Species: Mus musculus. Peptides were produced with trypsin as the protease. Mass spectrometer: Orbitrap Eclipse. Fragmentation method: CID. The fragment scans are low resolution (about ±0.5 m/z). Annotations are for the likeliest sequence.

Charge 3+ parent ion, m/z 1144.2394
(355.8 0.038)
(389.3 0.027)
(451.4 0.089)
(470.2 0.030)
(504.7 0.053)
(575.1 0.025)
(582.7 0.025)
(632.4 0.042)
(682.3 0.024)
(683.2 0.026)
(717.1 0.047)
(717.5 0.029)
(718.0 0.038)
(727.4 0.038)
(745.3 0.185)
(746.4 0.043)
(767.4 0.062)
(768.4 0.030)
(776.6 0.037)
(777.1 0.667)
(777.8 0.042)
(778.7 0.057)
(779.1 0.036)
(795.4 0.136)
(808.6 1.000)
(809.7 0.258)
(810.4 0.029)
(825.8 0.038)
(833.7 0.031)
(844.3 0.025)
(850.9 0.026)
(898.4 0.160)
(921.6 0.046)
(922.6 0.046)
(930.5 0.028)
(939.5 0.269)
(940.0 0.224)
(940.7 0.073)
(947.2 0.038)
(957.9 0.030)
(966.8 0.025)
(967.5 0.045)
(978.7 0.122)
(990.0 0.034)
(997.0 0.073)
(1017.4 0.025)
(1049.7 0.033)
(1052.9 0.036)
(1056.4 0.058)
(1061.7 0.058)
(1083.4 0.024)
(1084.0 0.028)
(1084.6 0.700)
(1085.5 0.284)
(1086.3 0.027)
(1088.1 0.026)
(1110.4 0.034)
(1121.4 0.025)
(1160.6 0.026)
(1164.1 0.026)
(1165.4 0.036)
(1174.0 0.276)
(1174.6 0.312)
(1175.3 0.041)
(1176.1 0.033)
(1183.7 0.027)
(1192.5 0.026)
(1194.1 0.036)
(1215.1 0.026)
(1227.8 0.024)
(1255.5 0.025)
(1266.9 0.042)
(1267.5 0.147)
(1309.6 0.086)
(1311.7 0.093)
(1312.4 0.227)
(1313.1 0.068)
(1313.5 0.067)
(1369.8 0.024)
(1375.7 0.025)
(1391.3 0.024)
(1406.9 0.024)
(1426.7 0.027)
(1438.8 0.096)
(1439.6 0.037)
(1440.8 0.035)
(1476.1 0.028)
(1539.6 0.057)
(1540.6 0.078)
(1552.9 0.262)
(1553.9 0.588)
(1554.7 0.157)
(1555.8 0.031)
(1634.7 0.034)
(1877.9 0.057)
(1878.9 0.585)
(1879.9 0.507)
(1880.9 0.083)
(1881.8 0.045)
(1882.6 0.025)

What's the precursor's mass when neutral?
Applying (m/z − 1.00728) × 3 yields 3429.696 Da.

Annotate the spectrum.
808.6  y4
1084.6  b6
777.1  y11(2+)
1553.9  b10
1878.9  b13
1879.9  b13 iso1
1085.5  b6 iso1
1174.0  y18(2+)
939.5  y14(2+)
1552.9  y11
809.7  y4 iso1
1312.4  b20(2+)
898.4  b5
1554.7  b10 iso1
1267.5  y19(2+)
978.7  y6
1438.8  b9 or y10-17
451.4  y1
1309.6  b8
997.0  y15(2+)
1061.7  y16(2+)
921.6  y5
1049.7  y7
833.7  y12(2+)
717.5  b4-18

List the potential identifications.
(tmtpro)-AMIDYWPQEDPDIPC(cam)MDAGLPFLK(tmtpro), probability 99%

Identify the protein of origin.
MAGUK p55 subfamily member 4 (Mpp4, Q6P7F1), residues 248 to 271.